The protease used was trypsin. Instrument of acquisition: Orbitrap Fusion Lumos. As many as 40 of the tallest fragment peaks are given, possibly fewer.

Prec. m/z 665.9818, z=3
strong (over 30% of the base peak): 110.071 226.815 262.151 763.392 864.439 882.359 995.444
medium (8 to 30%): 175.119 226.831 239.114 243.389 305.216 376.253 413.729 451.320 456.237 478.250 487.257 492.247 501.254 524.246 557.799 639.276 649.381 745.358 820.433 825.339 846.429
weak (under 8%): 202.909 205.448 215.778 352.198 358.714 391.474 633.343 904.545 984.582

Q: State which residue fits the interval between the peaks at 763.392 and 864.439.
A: The observed gap, 101.047, agrees with the residue mass of threonine (T), 101.048.

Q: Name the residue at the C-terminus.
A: Arginine (R)

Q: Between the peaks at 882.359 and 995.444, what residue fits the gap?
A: Gap: 113.085 | Match: leucine or isoleucine (L/I) | Residue mass: 113.084

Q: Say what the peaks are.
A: y1 = 175.119, y2 = 262.151, y4 = 524.246, y5 = 639.276, y7 = 825.339, y8 = 882.359, y9 = 995.444, b1 = 376.253, b5 = 763.392, b6 = 864.439, b7++ = 501.254, b8++ = 557.799, b6-H2O = 846.429, b7-H2O++ = 492.247, TH internal = 239.114, THL internal = 352.198, H immonium = 110.071, whole tag = 305.216

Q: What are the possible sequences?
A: (+304.21)-ATNGDTHLGGEDFDSR - 0.99

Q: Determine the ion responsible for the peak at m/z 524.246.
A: Assignment for m/z 524.246: y4, i.e. the last 4 residues (FDSR), charge 1+.